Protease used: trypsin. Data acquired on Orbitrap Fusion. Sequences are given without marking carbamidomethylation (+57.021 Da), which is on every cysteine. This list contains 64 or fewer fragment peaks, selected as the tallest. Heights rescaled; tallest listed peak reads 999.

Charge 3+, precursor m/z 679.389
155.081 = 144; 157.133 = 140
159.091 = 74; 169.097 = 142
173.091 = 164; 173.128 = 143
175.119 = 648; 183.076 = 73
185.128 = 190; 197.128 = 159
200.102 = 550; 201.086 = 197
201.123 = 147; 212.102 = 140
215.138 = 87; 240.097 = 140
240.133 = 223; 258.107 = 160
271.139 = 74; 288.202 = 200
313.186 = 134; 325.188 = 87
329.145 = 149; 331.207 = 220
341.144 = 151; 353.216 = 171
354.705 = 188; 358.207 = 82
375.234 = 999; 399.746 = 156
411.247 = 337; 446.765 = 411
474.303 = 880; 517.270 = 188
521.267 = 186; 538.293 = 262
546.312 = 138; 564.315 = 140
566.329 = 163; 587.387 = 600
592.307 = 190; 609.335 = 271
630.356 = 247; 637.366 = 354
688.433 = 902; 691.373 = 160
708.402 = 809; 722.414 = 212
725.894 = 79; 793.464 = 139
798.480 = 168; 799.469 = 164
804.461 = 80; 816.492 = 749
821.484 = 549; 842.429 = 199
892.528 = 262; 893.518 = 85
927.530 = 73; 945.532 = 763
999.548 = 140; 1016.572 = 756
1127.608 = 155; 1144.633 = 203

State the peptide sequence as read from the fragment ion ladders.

The precursor at m/z 679.389 with charge 3+ has a neutral mass of 2035.145 Da.

y series | from C-terminus | start H2O + H+ (19.018):
y1 175.119: +156.101 = R
y2 288.202: +113.083 = L/I
y3 375.234: +87.032 = S
y4 474.303: +99.069 = V
y5 587.387: +113.084 = L/I
y6 688.433: +101.046 = T
y7 816.492: +128.059 = Q
y8 945.532: +129.040 = E
y9 1016.572: +71.040 = A
y10 1144.633: +128.061 = Q
From: last y ion; to: whole peptide (MH+); difference: 891.52 = residues left unassigned

Start at 1.007 (a proton) and follow the b series from the N-terminus:
b2 197.128: +196.121 = a gap that could be P + V
b(n) 566.329: +369.201 = residues left unassigned
b(n) 637.366: +71.037 = A
b(n) 708.402: +71.036 = A
b(n) 821.484: +113.082 = L/I
b(n) 892.528: +71.044 = A

Partial sequence: [gap 196.121][gap 369.201]AALAQAEQTLVSLR. L = Leu or Ile.

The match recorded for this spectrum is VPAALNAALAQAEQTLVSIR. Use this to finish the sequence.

The gap of 196.121 is VP, calculated 196.121.
The gap of 369.201 is AALN, calculated 369.201.
Whole peptide: calculated 2035.143 Da, measured 2035.145.

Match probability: 0.99
Annotated peaks:
- internal AL-CO, 157.133
- internal PA, 169.097
- internal AE-CO, 173.091
- internal SI-CO, 173.128
- y1, 175.119
- internal AE-H2O, 183.076
- internal AL, 185.128
- b2, 197.128
- internal AQ, 200.102
- internal AE, 201.086
- internal SI, 201.123
- internal TL, 215.138
- internal EQ-H2O, 240.097
- internal PAA, 240.133
- internal EQ, 258.107
- internal AQA, 271.139
- y2, 288.202
- internal LAQ, 313.186
- internal QAE, 329.145
- internal PAAL, 353.216
- y3-NH3, 358.207
- y3, 375.234
- y7-H2O++, 399.746
- y4, 474.303
- internal PAALNA, 538.293
- b6, 566.329
- y5, 587.387
- b7, 637.366
- y6, 688.433
- b8-NH3, 691.373
- b8, 708.402
- y7-H2O, 798.480
- y7-NH3, 799.469
- b9-NH3, 804.461
- y7, 816.492
- b9, 821.484
- b10, 892.528
- y8-H2O, 927.530
- y8, 945.532
- y9-NH3, 999.548
- y9, 1016.572
- y10-NH3, 1127.608
- y10, 1144.633